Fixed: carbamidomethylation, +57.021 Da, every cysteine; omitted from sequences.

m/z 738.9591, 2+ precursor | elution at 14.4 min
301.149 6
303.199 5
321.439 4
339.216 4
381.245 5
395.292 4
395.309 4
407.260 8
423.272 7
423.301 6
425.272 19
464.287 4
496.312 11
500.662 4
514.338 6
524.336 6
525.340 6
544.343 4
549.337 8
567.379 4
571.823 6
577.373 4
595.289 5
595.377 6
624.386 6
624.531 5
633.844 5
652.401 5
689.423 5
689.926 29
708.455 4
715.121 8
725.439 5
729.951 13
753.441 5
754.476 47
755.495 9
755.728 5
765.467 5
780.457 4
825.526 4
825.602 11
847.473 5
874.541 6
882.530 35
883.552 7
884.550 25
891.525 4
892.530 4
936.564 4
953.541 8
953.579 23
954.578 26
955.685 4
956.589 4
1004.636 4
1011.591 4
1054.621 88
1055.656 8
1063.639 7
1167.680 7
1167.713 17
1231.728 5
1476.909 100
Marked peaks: {"internal TAGA": 301.15, "y3": 303.20, "b4": 423.30, "internal PLLT": 425.27, "internal PLLTA": 496.31, "b5": 524.34, "b6-18": 577.37, "b6": 595.38, "b7": 652.40, "y15(2+)": 689.42, "parent-18(2+)": 729.95, "y8": 754.48, "y9": 825.53, "y10": 882.53, "b10": 891.53, "b10 isotope": 892.53, "y11-17": 936.56, "y11": 953.58, "y11 isotope": 954.58, "y12": 1054.62, "y13": 1167.71, "b14": 1231.73, "parent": 1476.91}
ID: VPLLTAGAPALGIGVK
Posterior probability: 99%
Modifications: none
Chemical formula: C69H121N17O18
Bond coverage: 10 of 15
Measured neutral mass: 1475.904 Da

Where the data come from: The sample under study is from Mus musculus. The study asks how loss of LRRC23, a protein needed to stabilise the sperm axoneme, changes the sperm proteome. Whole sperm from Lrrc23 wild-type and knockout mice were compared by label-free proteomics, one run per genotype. Recorded for this sample: material: sperm; genotype: wild type; extract: urea lysate, trypsin digest. Proteins were digested with trypsin. Mass spectrometer: timsTOF Pro.